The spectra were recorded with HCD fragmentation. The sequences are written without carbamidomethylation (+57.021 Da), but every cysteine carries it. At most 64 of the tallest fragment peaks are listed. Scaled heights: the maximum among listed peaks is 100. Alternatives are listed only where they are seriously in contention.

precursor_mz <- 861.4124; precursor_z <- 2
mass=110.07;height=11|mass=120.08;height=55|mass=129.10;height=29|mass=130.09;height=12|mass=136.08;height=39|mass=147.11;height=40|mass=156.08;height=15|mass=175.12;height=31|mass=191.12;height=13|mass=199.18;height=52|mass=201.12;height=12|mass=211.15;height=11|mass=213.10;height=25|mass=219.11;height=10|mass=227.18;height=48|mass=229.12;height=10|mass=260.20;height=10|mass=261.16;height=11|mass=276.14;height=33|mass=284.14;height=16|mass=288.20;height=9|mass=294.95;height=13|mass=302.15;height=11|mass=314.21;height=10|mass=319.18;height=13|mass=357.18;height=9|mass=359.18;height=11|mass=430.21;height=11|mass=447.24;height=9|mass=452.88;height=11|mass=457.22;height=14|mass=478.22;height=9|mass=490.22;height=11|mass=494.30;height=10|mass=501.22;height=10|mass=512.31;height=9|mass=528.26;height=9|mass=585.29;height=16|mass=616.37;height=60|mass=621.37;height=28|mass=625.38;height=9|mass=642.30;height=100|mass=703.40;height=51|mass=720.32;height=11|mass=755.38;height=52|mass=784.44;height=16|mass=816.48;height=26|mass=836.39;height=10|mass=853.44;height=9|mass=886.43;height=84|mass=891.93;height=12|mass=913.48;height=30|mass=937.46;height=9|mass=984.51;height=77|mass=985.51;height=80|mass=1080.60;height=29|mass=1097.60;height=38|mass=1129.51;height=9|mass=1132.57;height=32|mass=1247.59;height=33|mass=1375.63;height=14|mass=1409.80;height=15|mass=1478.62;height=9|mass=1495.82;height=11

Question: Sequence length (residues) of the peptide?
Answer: 18 residues.

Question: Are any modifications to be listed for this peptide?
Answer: No modification to report.

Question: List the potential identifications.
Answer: AFGAGADFVMLGGMLAGH
Probability: 99%

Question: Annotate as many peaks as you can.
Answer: y1 = 156.08 | y2 = 213.10 | y3 = 284.14 | y5 = 528.26 | y6 = 585.29 | y7 = 642.30 | y8 = 755.38 | y9 = 886.43 | y10 = 985.51 | y11 = 1132.57 | y12 = 1247.59 | b2 = 219.11 | b3 = 276.14 | b9 = 836.39 | b6-18 = 457.22 | a2 = 191.12 | internal MLGG = 359.18 | imm. H = 110.07 | imm. F = 120.08